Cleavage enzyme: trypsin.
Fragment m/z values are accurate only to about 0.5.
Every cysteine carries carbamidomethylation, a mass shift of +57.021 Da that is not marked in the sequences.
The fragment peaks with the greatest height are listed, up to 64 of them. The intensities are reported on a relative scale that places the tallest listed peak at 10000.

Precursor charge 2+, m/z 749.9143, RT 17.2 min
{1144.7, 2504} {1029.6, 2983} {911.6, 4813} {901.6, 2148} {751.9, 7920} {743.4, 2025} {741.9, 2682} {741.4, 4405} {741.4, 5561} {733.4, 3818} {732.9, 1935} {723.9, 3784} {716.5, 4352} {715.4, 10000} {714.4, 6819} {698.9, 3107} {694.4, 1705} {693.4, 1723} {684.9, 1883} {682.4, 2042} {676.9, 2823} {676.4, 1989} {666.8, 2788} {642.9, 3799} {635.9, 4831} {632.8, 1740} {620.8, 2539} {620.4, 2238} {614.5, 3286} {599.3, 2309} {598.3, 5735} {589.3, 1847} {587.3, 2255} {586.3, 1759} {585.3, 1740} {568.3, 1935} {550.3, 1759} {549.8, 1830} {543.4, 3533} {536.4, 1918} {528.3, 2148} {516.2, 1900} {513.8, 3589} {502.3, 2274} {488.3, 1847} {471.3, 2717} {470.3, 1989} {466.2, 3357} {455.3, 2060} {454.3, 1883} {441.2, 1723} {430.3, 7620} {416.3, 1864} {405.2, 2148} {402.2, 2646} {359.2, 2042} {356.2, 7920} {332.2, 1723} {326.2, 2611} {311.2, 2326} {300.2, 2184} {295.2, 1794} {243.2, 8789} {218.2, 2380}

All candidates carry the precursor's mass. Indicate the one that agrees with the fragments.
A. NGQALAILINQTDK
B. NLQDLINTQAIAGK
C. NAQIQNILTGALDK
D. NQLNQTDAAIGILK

Chosen: D (NQLNQTDAAIGILK). The counts of b and y ions that match are 2 for A, 4 for B, 2 for C and 10 for D.

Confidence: confident
Ion assignments: 243.2 b2, 356.2 b3, 430.3 y4, 470.3 b4, 543.4 y5, 598.3 b5, 599.3 b5 13C, 614.5 y6, 682.4 b6-NH3, 741.4 prec-H2O++, 901.6 y9, 1029.6 y10